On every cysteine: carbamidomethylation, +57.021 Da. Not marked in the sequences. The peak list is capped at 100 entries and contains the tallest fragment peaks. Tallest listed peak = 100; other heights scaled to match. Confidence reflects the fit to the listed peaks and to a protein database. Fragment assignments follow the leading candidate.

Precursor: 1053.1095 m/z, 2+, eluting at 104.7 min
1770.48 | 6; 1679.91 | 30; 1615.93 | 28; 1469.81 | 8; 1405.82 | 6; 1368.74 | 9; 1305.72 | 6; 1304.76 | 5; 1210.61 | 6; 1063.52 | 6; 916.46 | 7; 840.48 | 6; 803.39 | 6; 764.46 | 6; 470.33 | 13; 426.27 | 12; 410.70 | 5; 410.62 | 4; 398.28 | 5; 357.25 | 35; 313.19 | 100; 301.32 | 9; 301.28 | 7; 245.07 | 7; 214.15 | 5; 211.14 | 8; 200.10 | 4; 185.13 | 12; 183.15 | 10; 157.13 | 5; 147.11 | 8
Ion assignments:
mz,ion
147.11,y_1
357.25,y_3
470.33,y_4
764.46,y_6
1368.74,y_12
1469.81,y_13
1679.91,y_15
840.48,y_15++
185.13,b_2
313.19,b_3
426.27,b_4
1304.76,y_12-CH4SO
157.13,a_2
398.28,a_4
183.15,internal LP-CO
200.10,internal AQ
211.14,internal LP
Top hit: IAQLPLTGSM(ox)SIIFFLPLK
Estimated probability: 0.99
Mods: oxidation on M10 | Molecular formula: C101H165N21O25S | Precursor error: +1.8 ppm | Explained intensity: 72% | Backbone bonds with an ion: 9 of 18 | Source protein: Pigment epithelium-derived factor (SERPINF1, P36955) | Position in protein: 263-281 | Measured neutral mass: 2104.204 Da

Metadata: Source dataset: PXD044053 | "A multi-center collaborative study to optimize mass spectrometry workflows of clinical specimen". Derived from Homo sapiens. Digestion enzyme: trypsin. Fragmented by HCD.